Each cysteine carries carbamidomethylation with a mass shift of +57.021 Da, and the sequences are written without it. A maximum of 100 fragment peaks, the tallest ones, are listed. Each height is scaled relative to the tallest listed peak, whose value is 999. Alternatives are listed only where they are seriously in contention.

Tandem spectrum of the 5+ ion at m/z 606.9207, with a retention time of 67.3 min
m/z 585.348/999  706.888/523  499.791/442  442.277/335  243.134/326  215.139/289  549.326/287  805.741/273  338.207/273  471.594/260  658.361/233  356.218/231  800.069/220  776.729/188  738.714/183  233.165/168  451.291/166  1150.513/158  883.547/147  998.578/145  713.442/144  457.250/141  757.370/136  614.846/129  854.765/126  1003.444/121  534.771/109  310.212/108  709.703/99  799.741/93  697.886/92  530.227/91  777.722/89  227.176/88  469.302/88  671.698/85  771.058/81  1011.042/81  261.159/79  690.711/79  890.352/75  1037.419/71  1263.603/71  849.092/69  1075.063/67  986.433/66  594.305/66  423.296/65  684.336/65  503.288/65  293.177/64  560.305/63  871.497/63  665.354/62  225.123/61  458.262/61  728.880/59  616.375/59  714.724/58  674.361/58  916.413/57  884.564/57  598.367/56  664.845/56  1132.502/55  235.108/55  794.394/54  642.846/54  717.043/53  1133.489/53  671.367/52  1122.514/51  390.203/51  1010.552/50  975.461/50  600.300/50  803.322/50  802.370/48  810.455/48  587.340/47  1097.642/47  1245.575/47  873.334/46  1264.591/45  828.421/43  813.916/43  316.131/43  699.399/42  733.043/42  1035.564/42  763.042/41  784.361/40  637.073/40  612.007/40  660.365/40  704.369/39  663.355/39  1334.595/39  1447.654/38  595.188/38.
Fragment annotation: {"a(2)": 215.14, "b(2)-H2O": 225.12, "internal LI": 227.18, "internal LF-CO": 233.17, "internal FS": 235.11, "b(2)": 243.13, "internal LF": 261.16, "y(5)++": 293.18, "internal PSM": 316.13, "b(3)-H2O": 338.21, "b(3)": 356.22, "y(8)++": 442.28, "b(4)-H2O": 451.29, "b(4)": 469.30, "y(13)+++": 471.59, "y(9)++": 499.79, "internal PSMVD": 530.23, "y(10)++": 549.33, "y(5)": 585.35, "y(11)++": 614.85, "b(5)": 616.38, "y(12)++": 658.36, "y(18)+++": 671.37, "y(18)+++ 13C": 671.70, "y(13)-H2O++": 697.89, "y(13)++": 706.89, "y(19)+++": 709.70, "y(6)": 713.44, "y(20)+++": 738.71, "y(21)+++": 776.73, "y(22)+++": 805.74, "y(23)+++": 854.77, "y(8)": 883.55, "y(9)": 998.58, "y(10)": 1097.64, "b(11)-NH3": 1245.58}
Possible identities:
1. ELILFSNSDNERSIPSMVDGLKPGQRK 99%
Formula: C130H216N38O43S; Calculated mass: 3029.5604 Da; Cleavages seen: 16 of 26; Protein match: DNA topoisomerase 2-alpha (TOP2A, P11388); Position in protein: 702-728; Order not shown by the fragments: E1-L2, N10-I14, G20-L21, P23-K27

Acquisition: The specimen is from Homo sapiens. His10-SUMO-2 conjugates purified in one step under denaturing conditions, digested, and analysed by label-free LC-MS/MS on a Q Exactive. The sample: strain: U2OS; treatment: hydroxyurea; time: 24 h; extract: His10-SUMO-2 conjugate purification (denaturing). Proteins were digested with trypsin. The data were collected using HCD fragmentation.